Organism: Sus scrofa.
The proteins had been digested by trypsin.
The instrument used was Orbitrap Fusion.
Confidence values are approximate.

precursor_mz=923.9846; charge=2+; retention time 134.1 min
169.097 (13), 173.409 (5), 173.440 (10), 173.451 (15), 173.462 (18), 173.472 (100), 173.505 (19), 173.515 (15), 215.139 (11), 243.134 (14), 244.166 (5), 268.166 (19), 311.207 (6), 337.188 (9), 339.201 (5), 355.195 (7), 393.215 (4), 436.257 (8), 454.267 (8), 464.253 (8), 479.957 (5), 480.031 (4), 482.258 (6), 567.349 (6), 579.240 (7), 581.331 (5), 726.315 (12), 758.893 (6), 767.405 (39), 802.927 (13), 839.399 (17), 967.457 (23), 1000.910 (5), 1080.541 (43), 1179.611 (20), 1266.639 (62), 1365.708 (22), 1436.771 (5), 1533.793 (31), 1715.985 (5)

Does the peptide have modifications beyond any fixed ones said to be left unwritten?
Yes, specifically carboxymethylation on C13.

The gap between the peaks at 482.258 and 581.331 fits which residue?
The residue mass of valine (V) is 99.068, which matches the gap of 99.073.

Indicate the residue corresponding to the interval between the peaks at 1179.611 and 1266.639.
The gap comes to 87.028. The residue that fits is serine (S), residue mass 87.032.

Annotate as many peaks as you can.
244.166 is y2 +PK | 579.240 is y5 +C(+58.01)SS | 726.315 is y6 +F | 839.399 is y7 +L | 967.457 is y8 +Q | 1080.541 is y9 +L | 1179.611 is y10 +V | 1266.639 is y11 +S | 1365.708 is y12 +V | 1533.793 is y14 +PA | 767.405 is y14^2 | 802.927 is y15^2 +A | 243.134 is b2 +EL | 482.258 is b5 +APA | 581.331 is b6 +V | 758.893 is y14-17^2 | 393.215 is b4-18 | 464.253 is b5-18 | 215.139 is a2 | 454.267 is a5 | 169.097 is internal AP | 268.166 is internal PAV | 339.201 is internal APAV | 355.195 is internal PAVS | 567.349 is internal PAVSVL

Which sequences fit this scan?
{"ELAPAVSVLQLFC(+58.01)SSPK": "very strong, 99%"}

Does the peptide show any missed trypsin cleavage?
The peptide contains none.

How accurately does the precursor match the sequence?
The theoretical m/z is 923.9846, which gives an error of 0.0 ppm.

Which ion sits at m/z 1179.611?
At m/z 1179.611 the ion is y10, which denotes the last 10 residues (VLQLFCSSPK), charge 1+.